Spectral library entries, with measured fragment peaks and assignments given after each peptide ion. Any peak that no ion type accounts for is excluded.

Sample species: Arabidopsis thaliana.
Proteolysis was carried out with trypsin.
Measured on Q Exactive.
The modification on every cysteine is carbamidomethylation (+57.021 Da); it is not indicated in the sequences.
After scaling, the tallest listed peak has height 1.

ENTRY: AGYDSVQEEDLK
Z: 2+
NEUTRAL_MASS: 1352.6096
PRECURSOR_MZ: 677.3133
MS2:
  407.151; I=0.098 (b4)
  494.189; I=0.049 (b5)
  575.255; I=0.052 (b6-H2O)
  613.287; I=0.094 (y10++)
  633.308; I=0.104 (y5)
  668.318; I=0.078 (precursor-H2O++)
  744.351; I=0.182 (y6-NH3)
  761.378; I=0.491 (y6)
  860.443; I=0.365 (y7)
  947.470; I=0.583 (y8)
  1062.502; I=1.000 (y9)
  1225.574; I=0.104 (y10)
$$$$
ID confidence: 99%

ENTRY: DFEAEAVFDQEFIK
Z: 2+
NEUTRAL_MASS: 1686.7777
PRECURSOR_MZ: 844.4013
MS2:
  392.144; I=0.522 (b3)
  463.178; I=0.174 (b4)
  536.309; I=0.129 (y4)
  592.228; I=0.133 (b5)
  647.350; I=0.086 (y5-NH3)
  664.366; I=0.170 (y5)
  779.394; I=0.260 (y6)
  926.469; I=1.000 (y7)
  1025.540; I=0.715 (y8)
  1096.576; I=0.729 (y9)
  1225.619; I=0.674 (y10)
  1296.663; I=0.777 (y11)
$$$$
ID confidence: 99%